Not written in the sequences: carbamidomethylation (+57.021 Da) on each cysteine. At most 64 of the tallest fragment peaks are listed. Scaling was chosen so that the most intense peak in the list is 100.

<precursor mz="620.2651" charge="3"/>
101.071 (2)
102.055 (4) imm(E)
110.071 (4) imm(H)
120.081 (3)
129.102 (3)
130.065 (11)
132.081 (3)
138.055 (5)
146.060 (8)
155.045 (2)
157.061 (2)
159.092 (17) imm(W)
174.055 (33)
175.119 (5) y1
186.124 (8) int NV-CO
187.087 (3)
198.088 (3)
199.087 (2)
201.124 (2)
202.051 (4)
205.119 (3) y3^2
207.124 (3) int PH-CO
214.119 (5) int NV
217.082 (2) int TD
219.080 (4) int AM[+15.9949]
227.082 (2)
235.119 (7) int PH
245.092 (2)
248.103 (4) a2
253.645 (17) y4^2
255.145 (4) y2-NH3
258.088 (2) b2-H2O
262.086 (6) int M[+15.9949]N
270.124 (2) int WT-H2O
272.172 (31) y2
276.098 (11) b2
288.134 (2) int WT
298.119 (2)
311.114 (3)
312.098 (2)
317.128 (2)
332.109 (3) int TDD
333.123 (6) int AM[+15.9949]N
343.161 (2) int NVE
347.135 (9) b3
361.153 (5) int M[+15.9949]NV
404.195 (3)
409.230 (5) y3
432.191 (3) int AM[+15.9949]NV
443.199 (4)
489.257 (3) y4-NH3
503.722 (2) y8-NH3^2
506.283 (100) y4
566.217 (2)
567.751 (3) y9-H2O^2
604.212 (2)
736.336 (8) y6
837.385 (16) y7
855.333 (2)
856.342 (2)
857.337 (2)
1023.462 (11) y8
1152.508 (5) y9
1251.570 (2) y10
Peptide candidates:
  GW[+31.9898]AM[+15.9949]NVEWTDDPHPR, probability 0.90
Explained intensity: 74% | Source protein: Multifunctional fusion protein (rbcS, A0T0E2) | Residues: 30-44 | Precursor neutral mass: 1857.773 Da | Order not fixed by the main ion series: G1-W2, M4-N5

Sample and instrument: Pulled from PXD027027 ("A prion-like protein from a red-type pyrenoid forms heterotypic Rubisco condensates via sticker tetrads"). The specimen is from Phaeodactylum tricornutum CCAP 1055/1. Conditions of this sample: strain: CCAP 1055/1; material: cells, soluble lysate fraction; extract: anti-Rubisco co-immunoprecipitation. Protease: trypsin. Spectra from Q Exactive, fragmentation method HCD.